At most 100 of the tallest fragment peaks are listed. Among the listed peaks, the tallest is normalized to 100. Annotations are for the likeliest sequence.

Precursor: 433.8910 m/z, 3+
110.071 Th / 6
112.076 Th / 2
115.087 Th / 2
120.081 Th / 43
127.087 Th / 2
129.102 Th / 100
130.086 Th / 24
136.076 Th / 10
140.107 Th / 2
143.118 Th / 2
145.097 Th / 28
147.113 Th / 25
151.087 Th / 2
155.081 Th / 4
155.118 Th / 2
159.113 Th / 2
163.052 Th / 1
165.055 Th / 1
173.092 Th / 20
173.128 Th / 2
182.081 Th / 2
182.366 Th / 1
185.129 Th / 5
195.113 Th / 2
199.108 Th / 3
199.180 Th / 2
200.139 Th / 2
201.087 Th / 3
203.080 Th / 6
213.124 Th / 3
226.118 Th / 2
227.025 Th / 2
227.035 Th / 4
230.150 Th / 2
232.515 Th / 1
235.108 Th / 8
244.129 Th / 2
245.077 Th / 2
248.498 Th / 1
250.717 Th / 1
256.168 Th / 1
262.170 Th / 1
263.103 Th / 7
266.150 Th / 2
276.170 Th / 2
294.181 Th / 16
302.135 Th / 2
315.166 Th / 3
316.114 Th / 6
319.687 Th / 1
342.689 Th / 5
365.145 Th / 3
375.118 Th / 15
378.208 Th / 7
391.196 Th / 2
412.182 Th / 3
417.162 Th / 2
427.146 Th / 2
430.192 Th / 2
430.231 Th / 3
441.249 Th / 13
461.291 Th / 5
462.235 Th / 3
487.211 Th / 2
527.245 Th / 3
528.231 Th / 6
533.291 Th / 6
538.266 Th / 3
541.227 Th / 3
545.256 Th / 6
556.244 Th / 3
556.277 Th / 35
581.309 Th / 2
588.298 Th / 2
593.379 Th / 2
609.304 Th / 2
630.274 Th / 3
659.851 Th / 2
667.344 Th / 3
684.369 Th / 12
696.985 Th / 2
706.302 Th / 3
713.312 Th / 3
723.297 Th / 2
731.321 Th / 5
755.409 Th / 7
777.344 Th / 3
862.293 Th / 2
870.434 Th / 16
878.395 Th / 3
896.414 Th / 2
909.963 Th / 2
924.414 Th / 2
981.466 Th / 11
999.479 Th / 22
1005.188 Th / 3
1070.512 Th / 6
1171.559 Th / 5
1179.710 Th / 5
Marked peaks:
m/z 129.102: y1-H2O
m/z 120.081: Imm-F
m/z 556.277: y4
m/z 145.097: internal TA-CO
m/z 147.113: y1
m/z 130.086: y1-NH3
m/z 999.479: y8
m/z 173.092: internal TA
m/z 294.181: y2
m/z 870.434: y7
m/z 441.249: y3
m/z 684.369: y5
m/z 981.466: y8-H2O
m/z 235.108: internal DF-CO
m/z 755.409: y6
m/z 263.103: internal DF
m/z 378.208: y6^2
m/z 1070.512: y9
m/z 545.256: b5
m/z 316.114: internal AED
m/z 528.231: b5-NH3
m/z 342.689: y5^2
m/z 1171.559: y10
m/z 155.081: internal TA-H2O
m/z 667.344: y5-NH3
m/z 538.266: y4-H2O
m/z 462.235: internal AKDF
m/z 213.124: b2-NH3
m/z 315.166: internal DAK
m/z 527.245: b5-H2O
m/z 430.231: b4
m/z 201.087: internal AE
m/z 244.129: internal KD
m/z 245.077: internal ED
m/z 200.139: internal AK
m/z 230.150: b2
m/z 276.170: y2-H2O
m/z 430.192: internal DAKD
m/z 417.162: internal TAED
m/z 302.135: internal TAE
m/z 391.196: internal KDF
Best hit: KTAEDAKDFFK
ID confidence: 99%
Theoretical neutral mass: 1298.6507 Da
Precursor mass error: +0.4 ppm
Matched intensity: 74%
Bonds covered: 10 of 10
From protein: Prefoldin subunit 5 (PFDN5, Q99471)
Neutral mass: 1298.651 Da

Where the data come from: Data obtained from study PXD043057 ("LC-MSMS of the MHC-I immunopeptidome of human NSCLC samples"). Organism: Homo sapiens. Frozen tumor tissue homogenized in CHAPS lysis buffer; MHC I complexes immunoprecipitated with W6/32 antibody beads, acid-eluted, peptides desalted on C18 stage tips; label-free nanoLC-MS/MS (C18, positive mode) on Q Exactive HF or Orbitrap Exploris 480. Digestion: none; peptides measured without protease treatment.